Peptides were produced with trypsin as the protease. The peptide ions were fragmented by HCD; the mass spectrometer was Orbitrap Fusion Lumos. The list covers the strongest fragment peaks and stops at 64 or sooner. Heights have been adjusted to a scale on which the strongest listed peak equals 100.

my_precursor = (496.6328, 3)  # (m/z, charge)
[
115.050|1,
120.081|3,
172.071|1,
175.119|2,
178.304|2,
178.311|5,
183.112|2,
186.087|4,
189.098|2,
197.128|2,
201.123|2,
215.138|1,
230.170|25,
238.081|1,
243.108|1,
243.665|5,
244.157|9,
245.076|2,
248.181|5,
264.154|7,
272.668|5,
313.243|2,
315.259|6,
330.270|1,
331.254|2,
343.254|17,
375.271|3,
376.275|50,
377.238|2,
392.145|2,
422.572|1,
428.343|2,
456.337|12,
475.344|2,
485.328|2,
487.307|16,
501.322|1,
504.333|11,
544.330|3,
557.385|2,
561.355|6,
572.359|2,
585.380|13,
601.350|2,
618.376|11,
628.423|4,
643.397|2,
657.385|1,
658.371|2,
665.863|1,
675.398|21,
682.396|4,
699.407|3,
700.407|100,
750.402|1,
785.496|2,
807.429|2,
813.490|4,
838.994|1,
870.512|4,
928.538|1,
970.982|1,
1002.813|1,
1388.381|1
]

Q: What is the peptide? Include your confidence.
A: (tmt)-ILEDIGGGQK(tmt)
Chance of being right: 99%
Not ruled out: none in contention

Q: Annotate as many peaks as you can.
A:
  376.275 y1 +K(tmt)
  504.333 y2 +Q
  561.355 y3 +G
  618.376 y4 +G
  675.398 y5 +G
  343.254 b1 +(tmt)-I
  456.337 b2 +L
  585.380 b3 +E
  700.407 b4 +D
  813.490 b5 +I
  870.512 b6 +G
  487.307 y2-NH3
  244.157 y2-NH3²⁺
  544.330 y3-NH3
  272.668 y3-NH3²⁺
  601.350 y4-NH3
  658.371 y5-NH3
  682.396 b4-H2O
  315.259 a1
  428.343 a2
  557.385 a3
  785.496 a5
  115.050 internal-GG
  172.071 internal-GGG
  186.087 internal-GQ
  243.108 internal-GGQ
  245.076 internal-ED
  230.170 intact tag

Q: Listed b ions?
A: b1, b2, b3, b4, b5 and b6.